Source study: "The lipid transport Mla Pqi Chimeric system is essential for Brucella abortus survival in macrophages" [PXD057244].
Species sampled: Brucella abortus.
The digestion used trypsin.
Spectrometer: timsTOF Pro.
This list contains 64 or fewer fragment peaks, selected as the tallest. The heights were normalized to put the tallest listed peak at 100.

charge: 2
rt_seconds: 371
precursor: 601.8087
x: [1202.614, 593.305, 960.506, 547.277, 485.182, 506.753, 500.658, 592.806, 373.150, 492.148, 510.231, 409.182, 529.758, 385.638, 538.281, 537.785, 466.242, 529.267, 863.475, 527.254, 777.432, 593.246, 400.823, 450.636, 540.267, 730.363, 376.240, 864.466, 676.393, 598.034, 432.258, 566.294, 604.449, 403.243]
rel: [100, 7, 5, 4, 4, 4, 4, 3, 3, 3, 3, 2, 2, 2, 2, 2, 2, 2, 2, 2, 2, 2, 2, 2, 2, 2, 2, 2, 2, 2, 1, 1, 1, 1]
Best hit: AGNPSTKDGVTR
Reliability: very high, 99%
Modifications: none | Formula: C48H83N17O19 | Calculated mass: 1201.6051 Da | Precursor mass error: -1.9 ppm | Share of listed intensity explained: 73% | Bond coverage: 6 of 11 | Source protein: Urease subunit alpha 2 (ureC2, Q57CE8) | Position in protein: 103-114 | Measured neutral mass: 1201.603 Da | Order not fixed by the main ion series: S5-K7, G9-R12
Fragment ions: b5-H2O = 409.182, y4 = 432.258, b6-H2O = 510.231, y5-H2O = 529.267, y10^2 = 537.785, y5 = 547.277, y11^2 = 566.294, prec-H2O^2 = 592.806, prec-NH3^2 = 593.305, y8 = 863.475, y9 = 960.506, prec = 1202.614